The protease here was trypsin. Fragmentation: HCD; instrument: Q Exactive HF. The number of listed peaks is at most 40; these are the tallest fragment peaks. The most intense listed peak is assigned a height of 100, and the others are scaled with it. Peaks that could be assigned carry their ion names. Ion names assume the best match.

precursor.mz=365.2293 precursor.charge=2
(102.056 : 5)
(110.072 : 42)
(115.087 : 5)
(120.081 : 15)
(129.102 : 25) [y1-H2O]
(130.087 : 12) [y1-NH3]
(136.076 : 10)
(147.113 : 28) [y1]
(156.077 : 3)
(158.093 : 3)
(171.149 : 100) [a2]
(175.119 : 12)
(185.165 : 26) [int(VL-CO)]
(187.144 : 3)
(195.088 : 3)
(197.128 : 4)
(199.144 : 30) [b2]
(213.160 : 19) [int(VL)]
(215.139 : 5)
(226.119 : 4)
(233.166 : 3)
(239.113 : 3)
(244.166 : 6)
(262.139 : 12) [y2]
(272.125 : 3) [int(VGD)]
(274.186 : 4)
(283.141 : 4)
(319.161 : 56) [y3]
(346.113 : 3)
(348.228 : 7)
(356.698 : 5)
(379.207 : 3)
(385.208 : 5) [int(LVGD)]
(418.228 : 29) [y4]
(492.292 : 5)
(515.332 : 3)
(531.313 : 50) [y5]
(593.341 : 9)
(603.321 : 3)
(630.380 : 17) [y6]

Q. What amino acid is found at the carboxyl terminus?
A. Residue: lysine (K).

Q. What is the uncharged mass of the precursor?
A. 728.444 Da, the result of (m/z minus 1.00728) times 2.

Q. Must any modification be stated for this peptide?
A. None to report.

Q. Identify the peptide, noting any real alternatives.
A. VVLVGDK 98%

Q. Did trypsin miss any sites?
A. No.